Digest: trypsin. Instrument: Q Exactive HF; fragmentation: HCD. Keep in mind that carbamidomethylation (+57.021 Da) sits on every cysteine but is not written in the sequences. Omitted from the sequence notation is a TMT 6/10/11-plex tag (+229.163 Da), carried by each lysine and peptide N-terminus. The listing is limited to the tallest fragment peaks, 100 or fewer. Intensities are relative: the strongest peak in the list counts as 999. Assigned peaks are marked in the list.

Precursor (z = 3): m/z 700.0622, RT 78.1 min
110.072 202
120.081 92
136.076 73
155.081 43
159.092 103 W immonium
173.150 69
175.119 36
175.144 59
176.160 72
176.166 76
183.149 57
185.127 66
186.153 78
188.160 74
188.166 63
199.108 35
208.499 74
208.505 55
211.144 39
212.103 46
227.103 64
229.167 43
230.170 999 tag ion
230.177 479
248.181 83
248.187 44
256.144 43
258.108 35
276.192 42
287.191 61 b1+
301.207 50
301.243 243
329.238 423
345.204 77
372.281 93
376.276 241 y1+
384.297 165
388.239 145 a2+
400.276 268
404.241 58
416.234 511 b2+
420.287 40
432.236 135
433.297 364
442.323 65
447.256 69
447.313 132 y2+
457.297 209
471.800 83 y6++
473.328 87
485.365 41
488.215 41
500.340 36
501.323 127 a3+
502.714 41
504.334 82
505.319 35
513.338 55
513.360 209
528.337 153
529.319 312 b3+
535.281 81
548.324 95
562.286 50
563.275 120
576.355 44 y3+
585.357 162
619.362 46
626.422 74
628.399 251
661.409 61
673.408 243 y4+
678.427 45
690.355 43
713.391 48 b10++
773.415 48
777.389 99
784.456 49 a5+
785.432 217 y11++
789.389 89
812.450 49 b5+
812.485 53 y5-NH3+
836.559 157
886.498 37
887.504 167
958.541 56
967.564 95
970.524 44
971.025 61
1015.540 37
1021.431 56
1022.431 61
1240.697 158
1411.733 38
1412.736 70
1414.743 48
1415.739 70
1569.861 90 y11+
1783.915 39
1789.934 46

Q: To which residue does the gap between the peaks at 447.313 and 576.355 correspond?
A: A gap of 129.042 fits glutamate (E), residue mass 129.043.

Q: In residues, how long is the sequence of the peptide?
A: It has 14 residues.

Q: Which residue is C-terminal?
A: Lysine, K.

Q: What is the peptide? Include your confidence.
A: GEIPWSQELRPEAK
ID confidence: firm
Close rivals: none in contention